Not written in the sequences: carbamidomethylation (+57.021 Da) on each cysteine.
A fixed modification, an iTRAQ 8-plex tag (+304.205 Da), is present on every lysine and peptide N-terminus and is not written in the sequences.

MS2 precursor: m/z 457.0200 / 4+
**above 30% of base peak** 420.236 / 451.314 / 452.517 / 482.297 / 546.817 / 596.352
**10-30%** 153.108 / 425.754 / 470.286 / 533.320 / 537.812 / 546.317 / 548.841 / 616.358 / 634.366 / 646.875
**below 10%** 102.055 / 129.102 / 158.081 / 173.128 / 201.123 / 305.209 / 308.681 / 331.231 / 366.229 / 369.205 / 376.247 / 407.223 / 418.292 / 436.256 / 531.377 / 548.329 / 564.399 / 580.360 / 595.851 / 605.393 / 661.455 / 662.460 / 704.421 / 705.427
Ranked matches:
  DLTVELENKR [99%]
Mods: only the fixed ones
Monoisotopic mass: 1824.0566 Da
Mass error: -3.1 ppm
Intensity explained: 65%
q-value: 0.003
From protein: SHSP domain-containing protein (PTTT1_LOCUS6917, A0A8J9TET6)
Residues: 108-117
Organism: Phaeodactylum tricornutum
Neutral mass: 1824.051 Da
Assigned peaks: 102.055 Imm-E, 173.128 internal-TV-CO, 201.123 internal-TV, 305.209 whole tag, 420.236 b(1), 425.754 y(4) 2+, 452.517 parent-H2O 4+, 482.297 y(5) 2+, 533.320 b(2), 537.812 y(6)-H2O 2+, 546.817 y(6) 2+, 596.352 y(7) 2+, 616.358 b(3)-H2O, 634.366 b(3), 646.875 y(8) 2+

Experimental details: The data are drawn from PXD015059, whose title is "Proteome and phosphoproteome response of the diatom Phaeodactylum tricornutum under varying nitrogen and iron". The sample derives from Phaeodactylum tricornutum. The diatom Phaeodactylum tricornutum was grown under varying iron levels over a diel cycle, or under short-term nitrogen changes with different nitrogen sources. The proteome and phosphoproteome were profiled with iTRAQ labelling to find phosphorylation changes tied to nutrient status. Recorded for this sample: material: cells. Cleavage enzyme: trypsin. What were the spectra measured on? LTQ Orbitrap Velos.